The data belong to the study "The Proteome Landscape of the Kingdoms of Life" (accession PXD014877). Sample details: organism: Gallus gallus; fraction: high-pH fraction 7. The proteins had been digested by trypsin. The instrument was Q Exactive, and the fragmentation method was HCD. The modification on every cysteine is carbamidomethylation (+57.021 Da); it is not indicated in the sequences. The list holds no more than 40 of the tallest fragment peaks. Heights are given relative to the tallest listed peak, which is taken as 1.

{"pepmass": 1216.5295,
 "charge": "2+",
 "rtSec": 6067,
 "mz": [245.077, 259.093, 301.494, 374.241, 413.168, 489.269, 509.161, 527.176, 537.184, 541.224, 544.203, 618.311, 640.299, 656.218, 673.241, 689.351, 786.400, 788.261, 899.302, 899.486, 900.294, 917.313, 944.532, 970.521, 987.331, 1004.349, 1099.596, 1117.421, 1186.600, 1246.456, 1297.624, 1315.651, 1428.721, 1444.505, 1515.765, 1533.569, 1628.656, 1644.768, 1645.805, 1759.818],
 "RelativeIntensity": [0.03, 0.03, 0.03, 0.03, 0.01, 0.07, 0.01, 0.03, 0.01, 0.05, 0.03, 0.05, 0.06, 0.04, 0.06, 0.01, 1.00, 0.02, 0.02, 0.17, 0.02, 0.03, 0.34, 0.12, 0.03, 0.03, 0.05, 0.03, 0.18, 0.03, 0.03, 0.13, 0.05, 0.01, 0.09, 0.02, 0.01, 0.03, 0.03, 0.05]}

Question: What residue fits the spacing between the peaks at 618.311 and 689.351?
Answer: The distance between the peaks is 71.040, which fits the residue mass of alanine (A), 71.037.

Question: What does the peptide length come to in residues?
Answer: 22 residues in total.

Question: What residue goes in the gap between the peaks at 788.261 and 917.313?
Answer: The gap amounts to 129.052; the matching residue is glutamate (E) at residue mass 129.043.

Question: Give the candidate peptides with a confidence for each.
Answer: DEEGNQDESLESEALPAEDQVK
Chance of being right: 99%

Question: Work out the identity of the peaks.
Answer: [(374.241, "y_3"), (489.269, "y_4"), (618.311, "y_5"), (689.351, "y_6"), (786.400, "y_7"), (899.486, "y_8"), (970.521, "y_9"), (1186.600, "y_11"), (1315.651, "y_12"), (1428.721, "y_13"), (1515.765, "y_14"), (1644.768, "y_15"), (1759.818, "y_16"), (245.077, "b_2"), (673.241, "b_6"), (788.261, "b_7"), (917.313, "b_8"), (1004.349, "b_9"), (1117.421, "b_10"), (1246.456, "b_11"), (1533.569, "b_14"), (1297.624, "y_12-H2O"), (527.176, "b_5-H2O"), (656.218, "b_6-NH3"), (899.302, "b_8-H2O"), (900.294, "b_8-NH3"), (987.331, "b_9-NH3"), (1628.656, "b_15-H2O"), (259.093, "internal EE"), (413.168, "internal PAED"), (541.224, "internal PAEDQ")]

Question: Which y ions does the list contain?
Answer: y3, y4, y5, y6, y7, y8, y9, y11, y12, y13, y14, y15 and y16.